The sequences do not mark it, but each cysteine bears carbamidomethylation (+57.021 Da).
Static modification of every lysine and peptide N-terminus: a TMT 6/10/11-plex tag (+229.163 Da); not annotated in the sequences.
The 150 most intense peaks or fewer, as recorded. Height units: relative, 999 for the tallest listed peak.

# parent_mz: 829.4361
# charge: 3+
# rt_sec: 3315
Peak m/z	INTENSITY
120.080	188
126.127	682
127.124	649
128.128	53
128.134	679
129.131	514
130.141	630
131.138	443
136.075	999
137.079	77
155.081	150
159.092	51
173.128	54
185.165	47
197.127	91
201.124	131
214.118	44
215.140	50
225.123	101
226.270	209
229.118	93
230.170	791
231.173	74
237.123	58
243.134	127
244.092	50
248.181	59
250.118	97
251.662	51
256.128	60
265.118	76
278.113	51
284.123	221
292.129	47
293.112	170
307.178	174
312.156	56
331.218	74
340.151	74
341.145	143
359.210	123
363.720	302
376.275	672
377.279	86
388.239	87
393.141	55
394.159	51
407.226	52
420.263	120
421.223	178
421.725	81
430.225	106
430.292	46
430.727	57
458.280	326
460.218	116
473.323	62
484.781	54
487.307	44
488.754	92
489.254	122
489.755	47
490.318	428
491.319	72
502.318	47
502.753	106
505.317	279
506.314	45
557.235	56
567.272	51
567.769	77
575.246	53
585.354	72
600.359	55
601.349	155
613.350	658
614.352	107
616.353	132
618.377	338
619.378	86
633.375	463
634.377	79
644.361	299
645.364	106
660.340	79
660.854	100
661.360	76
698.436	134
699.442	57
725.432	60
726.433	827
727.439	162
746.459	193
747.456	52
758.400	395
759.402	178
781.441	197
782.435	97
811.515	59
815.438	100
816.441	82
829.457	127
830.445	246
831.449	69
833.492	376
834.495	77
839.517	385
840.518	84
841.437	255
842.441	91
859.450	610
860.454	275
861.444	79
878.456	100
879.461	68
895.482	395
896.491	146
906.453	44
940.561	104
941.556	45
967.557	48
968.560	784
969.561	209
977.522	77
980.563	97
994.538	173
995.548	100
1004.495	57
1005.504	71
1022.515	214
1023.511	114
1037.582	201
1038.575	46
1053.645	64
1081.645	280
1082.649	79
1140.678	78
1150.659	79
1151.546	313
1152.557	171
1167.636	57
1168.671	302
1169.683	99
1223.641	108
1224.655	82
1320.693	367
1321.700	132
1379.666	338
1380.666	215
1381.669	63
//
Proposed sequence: EVWNTYELDLVNYQNK
ID confidence: very strong, 99%
Lower-ranked matches: -
Monoisotopic mass: 2485.2895 Da | Species: Homo sapiens | Measured neutral mass: 2485.286 Da | Residues whose order the peaks leave open: L8-D9, L10-V11
Labelled peaks: 376.275 y1 +K; 490.318 y2 +N; 618.377 y3 +Q; 781.441 y4 +Y; 895.482 y5 +N; 359.210 b1 +E; 458.280 b2 +V; 644.361 b3 +W; 758.400 b4 +N; 859.450 b5 +T; 1022.515 b6 +Y; 1151.546 b7 +E; 1379.666 b9 +LD; 601.349 y3-NH3; 878.456 y5-NH3; 977.522 y6-NH3; 841.437 b5-H2O; 1004.495 b6-H2O; 331.218 a1; 831.449 a5; 394.159 int(TYE); 136.075 Y immonium; 159.092 W immonium; 230.170 whole tag; 126.127 reporter; 127.124 reporter; 128.128 reporter; 128.134 reporter; 129.131 reporter; 130.141 reporter; 131.138 reporter; 137.079 Y immonium iso1; 231.173 whole tag iso1; 377.279 y1 iso1; 491.319 y2 iso1; 619.378 y3 iso1; 645.364 b3 iso1; 759.402 b4 iso1; 842.441 b5-H2O iso1; 860.454 b5 iso1; 879.461 y5-NH3 iso1; 896.491 y5 iso1; 1005.504 b6-H2O iso1; 1023.511 b6 iso1; 1152.557 b7 iso1; 1380.666 b9 iso1; 1381.669 b9 iso2

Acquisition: The biological source of the sample is Homo sapiens. Conditions of this sample: strain: SaOS-2; material: osteosarcoma cells; tmt mix: MST4 overexpression and empty vector control, three replicates each. The peptides come from proteins digested with trypsin. Peptides were fragmented with HCD and the spectra were recorded on Orbitrap Fusion.